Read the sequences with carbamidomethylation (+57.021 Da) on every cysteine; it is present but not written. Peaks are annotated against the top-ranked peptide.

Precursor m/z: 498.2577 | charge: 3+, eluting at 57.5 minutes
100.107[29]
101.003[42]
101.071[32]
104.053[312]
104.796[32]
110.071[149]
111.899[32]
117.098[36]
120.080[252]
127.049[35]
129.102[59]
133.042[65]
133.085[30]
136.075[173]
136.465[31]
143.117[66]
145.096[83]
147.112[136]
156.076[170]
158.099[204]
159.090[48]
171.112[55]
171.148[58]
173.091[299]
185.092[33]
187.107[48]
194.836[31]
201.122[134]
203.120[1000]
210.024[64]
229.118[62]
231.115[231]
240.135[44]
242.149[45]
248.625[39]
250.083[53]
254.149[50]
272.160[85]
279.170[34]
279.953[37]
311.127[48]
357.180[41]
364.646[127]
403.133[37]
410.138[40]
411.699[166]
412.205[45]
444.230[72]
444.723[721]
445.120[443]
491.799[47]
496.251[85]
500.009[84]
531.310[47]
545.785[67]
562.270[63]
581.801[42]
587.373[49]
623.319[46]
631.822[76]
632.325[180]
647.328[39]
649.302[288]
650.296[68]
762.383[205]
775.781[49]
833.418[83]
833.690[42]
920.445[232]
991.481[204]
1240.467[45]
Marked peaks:
104.053 → M immonium
110.071 → H immonium
136.075 → Y immonium
143.117 → internal-AV-CO
145.096 → internal-TA-CO
156.076 → y1
171.112 → internal-AV
173.091 → internal-TA
201.122 → internal-VT
203.120 → a2
231.115 → b2
242.149 → internal-AVA
254.149 → internal-VTA-H2O
272.160 → internal-VTA
496.251 → y9(2+)
545.785 → y10(2+)
562.270 → y4
623.319 → y12-NH3(2+)
631.822 → y12(2+)
649.302 → y5
762.383 → y6
833.418 → y7
920.445 → y8
991.481 → y9
Rank 1: MVTAVASALSSRYH
Confidence: 99%
Close rivals: -
Modified residues: none | Precursor error: +0.6 ppm | Bonds covered: 9 of 13 | Neutral mass: 1491.751 Da | Order not shown by the fragments: M1-V2, T3-A4, S11-Y13

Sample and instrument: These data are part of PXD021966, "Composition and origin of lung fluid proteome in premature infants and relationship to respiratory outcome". The sample is from Homo sapiens. The sample: material: tracheal aspirate; clinical group: intubated premature infant with lung injury. Proteolysis: trypsin. Recorded with HCD fragmentation (instrument: Q Exactive).